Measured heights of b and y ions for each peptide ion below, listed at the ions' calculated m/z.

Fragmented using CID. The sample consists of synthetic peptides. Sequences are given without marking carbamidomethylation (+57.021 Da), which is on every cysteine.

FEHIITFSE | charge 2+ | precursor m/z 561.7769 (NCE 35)
235.092 1000 = y2
264.134 180 = b4 2+
277.118 20 = b2
371.200 10 = b6 2+
382.161 250 = y3
414.177 150 = b3
423.721 20 = y7 2+
444.734 40 = b7 2+
483.209 560 = y4
488.250 400 = b8 2+
527.261 260 = b4
596.293 120 = y5
640.345 870 = b5
709.377 50 = y6
741.393 430 = b6
846.436 40 = y7
888.461 840 = b7
975.478 780 = y8

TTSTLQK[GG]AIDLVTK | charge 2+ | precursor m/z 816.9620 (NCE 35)
248.160 70 = y2
347.229 90 = y3
391.182 20 = b4
460.313 240 = y4
501.303 10 = y8 2+
504.266 30 = b5
565.332 40 = y9 2+
575.340 360 = y5
587.309 10 = b10 2+
621.874 100 = y10 2+
632.325 40 = b6
643.851 10 = b11 2+
672.398 180 = y11 2+
688.424 230 = y6
715.914 420 = y12 2+
743.909 30 = b13 2+
759.461 1000 = y7
766.438 60 = y13 2+
874.463 140 = b7
945.500 90 = b8
1001.599 400 = y8
1058.584 160 = b9
1129.658 290 = y9
1173.611 150 = b10
1242.742 110 = y10
1286.695 80 = b11
1343.789 40 = y11
1385.763 160 = b12
1430.821 40 = y12
1486.811 50 = b13

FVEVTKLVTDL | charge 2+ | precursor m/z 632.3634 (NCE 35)
247.129 330 = y2
348.177 290 = y3
376.187 180 = b3
395.239 20 = y7 2+
409.245 20 = b7 2+
444.774 20 = y8 2+
447.245 160 = y4
458.779 50 = b8 2+
475.255 180 = b4
509.303 60 = b9 2+
558.829 160 = y10 2+
560.329 140 = y5
566.816 640 = b10 2+
576.303 230 = b5
688.424 160 = y6
704.398 90 = b6
789.472 430 = y7
817.482 160 = b7
888.540 300 = y8
916.550 780 = b8
1017.598 1000 = b9
1116.651 10 = y10
1132.625 100 = b10

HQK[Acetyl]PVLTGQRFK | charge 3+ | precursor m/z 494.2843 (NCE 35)
147.113 60 = y1
218.619 70 = b3 2+
266.125 100 = b2
267.145 90 = b4 2+
289.674 20 = y4 2+
294.181 40 = y2
316.679 120 = b5 2+
318.185 130 = y5 2+
368.709 390 = y6 2+
373.221 170 = b6 2+
423.745 250 = b7 2+
425.251 190 = y7 2+
436.230 550 = b3
450.282 90 = y3
452.256 40 = b8 2+
474.785 410 = y8 2+
516.285 20 = b9 2+
523.311 150 = y9 2+
533.283 80 = b4
578.341 220 = y4
594.336 110 = b10 2+
608.364 580 = y10 2+
632.352 990 = b5
635.362 740 = y5
667.870 190 = b11 2+
672.393 600 = y11 2+
736.410 1000 = y6
745.436 450 = b6
846.483 30 = b7
849.494 230 = y7
948.562 20 = y8
1045.615 50 = y9

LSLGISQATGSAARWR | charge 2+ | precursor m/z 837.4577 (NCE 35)
361.198 476 = y2
371.229 428 = b4
452.741 95 = y8 2+
484.313 143 = b5
488.260 143 = y9 2+
517.299 143 = y3
552.289 286 = y10 2+
571.345 428 = b6
588.336 143 = y4
595.805 524 = y11 2+
652.347 238 = y12 2+
657.362 143 = b14 2+
659.374 238 = y5
680.858 524 = y13 2+
699.404 143 = b7
737.400 952 = y14 2+
746.406 238 = y6
750.402 95 = b15 2+
770.441 238 = b8
780.916 428 = y15 2+
803.427 333 = y7
871.488 95 = b9
904.475 381 = y8
975.512 428 = y9
1015.542 95 = b11
1086.579 1000 = b12
1103.570 143 = y10
1157.616 143 = b13
1190.603 381 = y11
1303.687 48 = y12
1313.717 667 = b14
1360.708 48 = y13
1499.797 667 = b15

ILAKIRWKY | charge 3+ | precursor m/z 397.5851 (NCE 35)
227.175 50 = b2
348.250 20 = b6 2+
383.224 40 = y5 2+
447.271 40 = y6 2+
482.790 1000 = y7 2+
505.337 50 = b8 2+
539.392 370 = b5
765.441 10 = y5